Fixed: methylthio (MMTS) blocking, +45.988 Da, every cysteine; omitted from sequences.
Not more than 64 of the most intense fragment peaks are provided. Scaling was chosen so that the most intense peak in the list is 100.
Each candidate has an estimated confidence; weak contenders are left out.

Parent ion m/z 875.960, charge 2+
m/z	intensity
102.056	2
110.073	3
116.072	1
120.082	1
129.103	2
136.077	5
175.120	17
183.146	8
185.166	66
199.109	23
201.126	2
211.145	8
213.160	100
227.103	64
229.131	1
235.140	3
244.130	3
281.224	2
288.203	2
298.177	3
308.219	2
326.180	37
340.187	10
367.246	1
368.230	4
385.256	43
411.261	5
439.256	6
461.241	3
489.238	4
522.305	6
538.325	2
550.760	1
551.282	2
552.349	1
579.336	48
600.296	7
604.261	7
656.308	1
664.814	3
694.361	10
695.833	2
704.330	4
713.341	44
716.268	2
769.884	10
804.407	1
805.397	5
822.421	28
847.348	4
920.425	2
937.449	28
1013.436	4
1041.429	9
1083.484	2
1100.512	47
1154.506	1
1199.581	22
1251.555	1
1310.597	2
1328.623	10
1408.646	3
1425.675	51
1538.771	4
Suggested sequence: LVLPEVYDQDGHPLR
Estimated confidence: 99%
PTMs: none; Bond coverage: 12 of 14; Measured neutral mass: 1749.905 Da; Order not fixed by the main ion series: L1-V2, G11-H12
Marked peaks:
- E immonium, 102.056
- H immonium, 110.073
- Y immonium, 136.077
- y1, 175.120
- a2, 185.166
- int. PE-CO, 199.109
- int. LP, 211.145
- b2, 213.160
- int. PE, 227.103
- y2, 288.203
- int. LPE, 340.187
- y3-H2O, 367.246
- y3-NH3, 368.230
- y3, 385.256
- int. VLPE, 439.256
- int. PEVY, 489.238
- y9²⁺, 550.760
- y5, 579.336
- y10²⁺, 600.296
- int. PEVYD, 604.261
- y11-NH3²⁺, 656.308
- y11²⁺, 664.814
- y6, 694.361
- y12-H2O²⁺, 704.330
- y12²⁺, 713.341
- y13²⁺, 769.884
- y7-H2O, 804.407
- y7-NH3, 805.397
- y7, 822.421
- y8-NH3, 920.425
- y8, 937.449
- y9-NH3, 1083.484
- y9, 1100.512
- y10, 1199.581
- y11, 1328.623
- y12-NH3, 1408.646
- y12, 1425.675
- y13, 1538.771

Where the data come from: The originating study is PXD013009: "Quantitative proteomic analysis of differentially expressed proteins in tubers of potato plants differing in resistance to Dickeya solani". Biological source: Solanum tuberosum. Conditions of this sample: material: tuber tissue. Proteins were digested with trypsin. Spectra were acquired on Q Exactive.